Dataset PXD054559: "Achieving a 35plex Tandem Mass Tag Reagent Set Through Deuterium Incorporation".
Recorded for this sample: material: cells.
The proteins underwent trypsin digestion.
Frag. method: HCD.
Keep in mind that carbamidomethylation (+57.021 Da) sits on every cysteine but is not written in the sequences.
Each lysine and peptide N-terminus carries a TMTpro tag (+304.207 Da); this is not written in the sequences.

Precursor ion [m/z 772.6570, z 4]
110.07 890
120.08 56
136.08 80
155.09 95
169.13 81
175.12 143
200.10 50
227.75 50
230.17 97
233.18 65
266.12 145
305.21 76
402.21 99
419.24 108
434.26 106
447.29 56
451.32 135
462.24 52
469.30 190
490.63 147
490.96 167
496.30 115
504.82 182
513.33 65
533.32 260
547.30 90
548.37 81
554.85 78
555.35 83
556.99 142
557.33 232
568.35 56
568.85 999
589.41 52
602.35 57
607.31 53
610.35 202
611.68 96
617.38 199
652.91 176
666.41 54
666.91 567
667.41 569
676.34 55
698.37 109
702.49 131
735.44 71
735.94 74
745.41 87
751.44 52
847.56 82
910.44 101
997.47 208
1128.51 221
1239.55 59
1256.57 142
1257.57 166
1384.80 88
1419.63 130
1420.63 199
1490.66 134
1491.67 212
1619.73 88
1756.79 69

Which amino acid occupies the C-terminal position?
R (arginine).

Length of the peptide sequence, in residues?
It has 21 residues.

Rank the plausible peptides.
KAEAQPVHQAYQMSSFEQPFR (confidence 0.99)

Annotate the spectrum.
imm. H (110.07) | imm. F (120.08) | imm. Y (136.08) | y1+ (175.12) | internal AQ (200.10) | internal HQ (266.12) | tag ion (305.21) | y3-NH3+ (402.21) | y3+ (419.24) | internal QPVH (462.24) | b3++ (469.30) | b8+++ (490.63) | b8+++ iso1 (490.96) | b4-NH3++ (496.30) | b4++ (504.82) | b9+++ (533.32) | y4+ (547.30) | b10+++ (556.99) | b10+++ iso1 (557.33) | b5++ (568.85) | b6++ (617.38) | b7++ (666.91) | b7++ iso1 (667.41) | y5+ (676.34) | b8++ (735.44) | b8++ iso1 (735.94) | y7+ (910.44) | y8+ (997.47) | y9+ (1128.51) | y10-NH3+ (1239.55) | y10+ (1256.57) | y10+ iso1 (1257.57) | y11+ (1419.63) | y11+ iso1 (1420.63) | y12+ (1490.66) | y12+ iso1 (1491.67)

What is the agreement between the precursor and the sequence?
The m/z should be 772.6546 in theory, so the error is +3.1 ppm.